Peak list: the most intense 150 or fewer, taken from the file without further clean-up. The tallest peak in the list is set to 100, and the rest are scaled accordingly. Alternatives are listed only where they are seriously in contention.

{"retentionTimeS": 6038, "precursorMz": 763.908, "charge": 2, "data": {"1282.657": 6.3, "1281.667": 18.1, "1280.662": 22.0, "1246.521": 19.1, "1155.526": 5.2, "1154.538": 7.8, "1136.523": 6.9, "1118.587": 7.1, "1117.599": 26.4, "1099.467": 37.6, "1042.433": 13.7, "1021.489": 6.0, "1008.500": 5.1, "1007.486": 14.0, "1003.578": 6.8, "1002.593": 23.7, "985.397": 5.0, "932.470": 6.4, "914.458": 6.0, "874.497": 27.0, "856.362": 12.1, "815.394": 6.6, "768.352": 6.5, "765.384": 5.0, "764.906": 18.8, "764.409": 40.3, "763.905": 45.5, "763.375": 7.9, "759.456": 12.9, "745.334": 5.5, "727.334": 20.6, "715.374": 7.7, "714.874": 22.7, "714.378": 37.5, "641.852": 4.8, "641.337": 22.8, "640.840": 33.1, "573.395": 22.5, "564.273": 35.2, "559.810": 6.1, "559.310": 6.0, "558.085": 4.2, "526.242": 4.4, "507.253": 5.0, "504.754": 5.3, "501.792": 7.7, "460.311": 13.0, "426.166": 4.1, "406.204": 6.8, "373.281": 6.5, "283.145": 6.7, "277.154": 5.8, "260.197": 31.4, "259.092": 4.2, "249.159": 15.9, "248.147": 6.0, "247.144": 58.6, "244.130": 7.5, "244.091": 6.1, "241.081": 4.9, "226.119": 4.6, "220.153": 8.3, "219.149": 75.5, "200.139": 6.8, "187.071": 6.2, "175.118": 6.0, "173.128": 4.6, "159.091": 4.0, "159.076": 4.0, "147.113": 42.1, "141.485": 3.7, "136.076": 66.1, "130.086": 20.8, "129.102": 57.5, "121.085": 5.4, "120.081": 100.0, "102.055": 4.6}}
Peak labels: 147.113 y1, 260.197 y2, 373.281 y3, 460.311 y4, 573.395 y5, 759.456 y7, 874.497 y8, 1002.593 y9, 501.792 y9++, 1117.599 y10, 559.310 y10++, 1280.662 y11, 640.840 y11++, 714.378 y12++, 247.144 b2, 768.352 b6, 1154.538 b10, 129.102 y1-H2O, 130.086 y1-NH3, 1136.523 b10-H2O, 219.149 a2, 763.905 prec++, 159.076 internal-DA-CO, 187.071 internal-DA, 244.130 internal-DK, 426.166 internal-FYD, 120.081 imm. F, 136.076 imm. Y, 121.085 imm. F isotope, 220.153 a2 isotope, 248.147 b2 isotope, 559.810 y10++ isotope, 641.337 y11++ isotope, 714.874 y12++ isotope, 715.374 y12++ 2nd isotope, 764.409 prec++ isotope, 764.906 prec++ 2nd isotope, 1281.667 y11 isotope
Rank 1: VFYDKDADLSLIK
Est. probability: 99%
Formula: C71H111N15O22
Calculated monoisotopic mass: 1525.8028 Da
Explained intensity: 73%
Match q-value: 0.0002
Neutral mass: 1525.801 Da
Stretches of unproven order: A7-D8

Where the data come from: Enzyme: trypsin. The spectra come from Q Exactive HF, and fragmentation was by HCD.